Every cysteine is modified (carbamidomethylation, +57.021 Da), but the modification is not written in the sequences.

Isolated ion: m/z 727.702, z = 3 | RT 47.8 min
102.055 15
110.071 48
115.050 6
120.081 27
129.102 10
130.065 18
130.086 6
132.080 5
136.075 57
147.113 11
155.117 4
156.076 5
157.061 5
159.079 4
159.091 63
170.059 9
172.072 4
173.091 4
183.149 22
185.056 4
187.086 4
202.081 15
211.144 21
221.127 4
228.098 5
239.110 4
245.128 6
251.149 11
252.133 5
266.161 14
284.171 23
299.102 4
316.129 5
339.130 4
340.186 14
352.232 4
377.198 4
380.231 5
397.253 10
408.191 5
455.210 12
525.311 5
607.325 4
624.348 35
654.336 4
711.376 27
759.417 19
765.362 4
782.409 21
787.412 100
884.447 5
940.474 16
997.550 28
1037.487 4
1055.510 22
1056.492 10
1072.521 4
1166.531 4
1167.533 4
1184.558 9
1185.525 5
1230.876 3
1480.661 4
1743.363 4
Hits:
- [Delta:H(2)C(2)]-KGPAPFYPLEDGTAGEQLHK - 0.80
Interpreted peaks: [(147.113, "y1"), (284.171, "y2"), (397.253, "y3"), (525.311, "y4"), (711.376, "y6"), (782.409, "y7"), (940.474, "y9"), (1055.510, "y10"), (1184.558, "y11"), (155.117, "b1"), (380.231, "b4"), (624.348, "b6"), (787.412, "b7"), (997.550, "b9"), (129.102, "y1-18"), (130.086, "y1-17"), (266.161, "y2-18"), (1037.487, "y10-18"), (1166.531, "y11-18"), (1167.533, "y11-17"), (607.325, "b6-17"), (352.232, "a4"), (759.417, "a7"), (173.091, "int TA"), (183.149, "int PL-28"), (211.144, "int PL"), (245.128, "int PF"), (251.149, "int LH"), (340.186, "int PLE"), (408.191, "int PFY"), (455.210, "int PLED"), (102.055, "imm E"), (110.071, "imm H"), (120.081, "imm F"), (136.075, "imm Y")]

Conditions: For digestion, trypsin was used. Which instrument and fragmentation? Q Exactive and HCD.